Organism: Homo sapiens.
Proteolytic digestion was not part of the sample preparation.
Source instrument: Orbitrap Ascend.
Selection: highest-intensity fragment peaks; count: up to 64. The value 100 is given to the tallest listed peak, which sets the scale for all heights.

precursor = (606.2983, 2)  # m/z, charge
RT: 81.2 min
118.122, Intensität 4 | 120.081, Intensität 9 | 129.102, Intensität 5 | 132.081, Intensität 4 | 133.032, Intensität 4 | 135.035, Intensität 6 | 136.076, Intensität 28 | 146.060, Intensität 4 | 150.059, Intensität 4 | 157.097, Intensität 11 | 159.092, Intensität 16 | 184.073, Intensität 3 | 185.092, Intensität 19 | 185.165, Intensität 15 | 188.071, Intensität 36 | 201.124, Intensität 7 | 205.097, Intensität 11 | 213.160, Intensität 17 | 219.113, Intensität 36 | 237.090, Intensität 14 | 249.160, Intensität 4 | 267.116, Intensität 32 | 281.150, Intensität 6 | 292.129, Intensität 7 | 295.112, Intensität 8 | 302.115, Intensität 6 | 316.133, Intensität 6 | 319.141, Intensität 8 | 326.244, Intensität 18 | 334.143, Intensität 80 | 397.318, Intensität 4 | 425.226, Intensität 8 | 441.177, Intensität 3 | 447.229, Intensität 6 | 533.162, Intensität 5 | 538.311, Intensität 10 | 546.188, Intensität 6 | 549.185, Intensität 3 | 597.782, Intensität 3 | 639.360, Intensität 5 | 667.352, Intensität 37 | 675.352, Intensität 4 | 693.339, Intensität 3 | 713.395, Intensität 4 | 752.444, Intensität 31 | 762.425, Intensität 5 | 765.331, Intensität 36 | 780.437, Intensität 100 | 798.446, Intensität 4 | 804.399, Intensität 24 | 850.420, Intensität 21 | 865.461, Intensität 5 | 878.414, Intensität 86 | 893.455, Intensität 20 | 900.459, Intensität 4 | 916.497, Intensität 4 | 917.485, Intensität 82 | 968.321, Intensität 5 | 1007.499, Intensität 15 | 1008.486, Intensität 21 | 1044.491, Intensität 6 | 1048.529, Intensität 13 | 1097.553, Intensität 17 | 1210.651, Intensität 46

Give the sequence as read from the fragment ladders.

Precursor record: m/z 606.2983 | charge 2+ | neutral mass 1210.582 Da.

The y ladder begins at 19.018 (water plus a proton) and is read from the C-terminus:
y1 205.097: +186.079 = W
y2 319.141: +114.044 = N
y? 675.352: +356.211 = residues left unassigned
y? 804.399: +129.047 = E
y? 917.485: +113.086 = L/I
y? 1048.529: +131.044 = M
From the final y ion to the whole peptide (MH+): 163.06 = Y

Reading the b ions from the N-terminus, with a proton (1.007) as the start:
b2 295.112: +294.105 = possibly F + M(+15.99), or M + Y (order not shown)
b? 693.339: +398.227 = residues left unassigned
b? 893.455: +200.116 = possibly L/I + S, or T + V (order not shown)
b? 1007.499: +114.044 = N
Difference between MH+ less water and the last b ion: 186.08 = W

Across the two ladders, b 693.339 to the complement of y 675.352: 156.09 = R

What the steps support is YMLER[gap 200.116]NW; they leave the rest open. Leu and Ile weigh the same, so both are written L.

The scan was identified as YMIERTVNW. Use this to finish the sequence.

200.116 = TV (calculated 200.116)
Peptide mass: 1210.580 Da (calculated).

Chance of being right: 0.99
Assignments: {"205.097": "y1", "319.141": "y2", "675.352": "y5", "804.399": "y6", "917.485": "y7", "1048.529": "y8", "295.112": "b2", "693.339": "b5", "893.455": "b7", "447.229": "b7(2+)", "1007.499": "b8", "302.115": "y2-NH3", "900.459": "y7-NH3", "267.116": "a2", "865.461": "a7", "597.782": "precursor-NH3(2+)", "136.076": "imm. Y", "159.092": "imm. W"}